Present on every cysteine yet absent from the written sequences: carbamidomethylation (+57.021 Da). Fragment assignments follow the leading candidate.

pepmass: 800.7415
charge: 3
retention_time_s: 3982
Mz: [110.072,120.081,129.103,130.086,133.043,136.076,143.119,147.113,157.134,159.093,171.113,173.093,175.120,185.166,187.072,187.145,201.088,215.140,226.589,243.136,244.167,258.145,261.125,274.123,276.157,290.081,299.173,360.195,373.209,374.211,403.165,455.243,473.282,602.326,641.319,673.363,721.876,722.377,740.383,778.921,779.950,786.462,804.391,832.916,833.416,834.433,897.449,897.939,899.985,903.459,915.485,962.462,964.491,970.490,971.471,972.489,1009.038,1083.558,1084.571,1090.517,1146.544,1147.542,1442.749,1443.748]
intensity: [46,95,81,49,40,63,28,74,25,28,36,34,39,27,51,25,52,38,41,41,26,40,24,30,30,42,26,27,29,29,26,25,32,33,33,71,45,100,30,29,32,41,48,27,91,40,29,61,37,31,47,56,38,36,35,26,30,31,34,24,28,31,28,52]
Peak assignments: 175.12: y1 +R, 360.20: y7++, 833.42: y8 +N, 1083.56: y10 +LH, 1442.75: y13 +PYV, 721.88: y13++, 201.09: b2 +EA, 834.43: y15-NH3++, 832.92: b14-NH3++, 173.09: a2, 374.21: int(LPY), 403.17: int(LCE), 473.28: int(LPYV), 110.07: imm. H, 133.04: imm. C(cam), 136.08: imm. Y, 1084.57: y10 isotope
Sequences that fit: {"EALCELELPYVLHNIGEGSTR": "90%"}
Monoisotopic mass: 2399.1791 Da
Precursor error: +9.8 ppm
Intensity explained: 27%
Backbone bonds with an ion: 6 of 20
Observed mass: 2399.203 Da

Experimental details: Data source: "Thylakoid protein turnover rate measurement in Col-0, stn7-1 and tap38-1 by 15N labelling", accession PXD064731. organism=Arabidopsis thaliana. Sample details: strain: Col-0; genotype: wild type; treatment: 15N metabolic labelling. The digesting enzyme was trypsin. Which instrument and fragmentation? Orbitrap Exploris 240 and HCD.